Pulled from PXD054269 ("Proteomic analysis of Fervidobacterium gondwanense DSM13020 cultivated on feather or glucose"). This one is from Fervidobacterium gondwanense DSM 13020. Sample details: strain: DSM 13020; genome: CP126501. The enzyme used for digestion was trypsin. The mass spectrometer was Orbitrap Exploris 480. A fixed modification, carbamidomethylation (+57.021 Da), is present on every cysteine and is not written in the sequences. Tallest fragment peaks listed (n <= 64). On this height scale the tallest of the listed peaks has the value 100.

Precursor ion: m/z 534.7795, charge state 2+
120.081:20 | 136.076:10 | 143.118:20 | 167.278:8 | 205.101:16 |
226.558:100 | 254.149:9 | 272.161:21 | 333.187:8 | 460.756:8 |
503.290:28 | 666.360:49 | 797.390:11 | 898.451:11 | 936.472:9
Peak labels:
333.187: y3+
503.290: y5+
666.360: y6+
797.390: y7+
898.451: y8+
272.161: b3+
254.149: b3-H2O+
143.118: a2+
136.076: imm. Y
Top hit: GLTMYGITGR
Confidence: confident, 99%
Monoisotopic mass: 1067.5434 Da
Matched intensity: 51%
Source protein: L-threonine 3-dehydrogenase (SAMN02745226_01148, A0A1M7SQS2)
Residues: 286-295
Order not shown by the fragments: G1-L2, G6-I7, T8-R10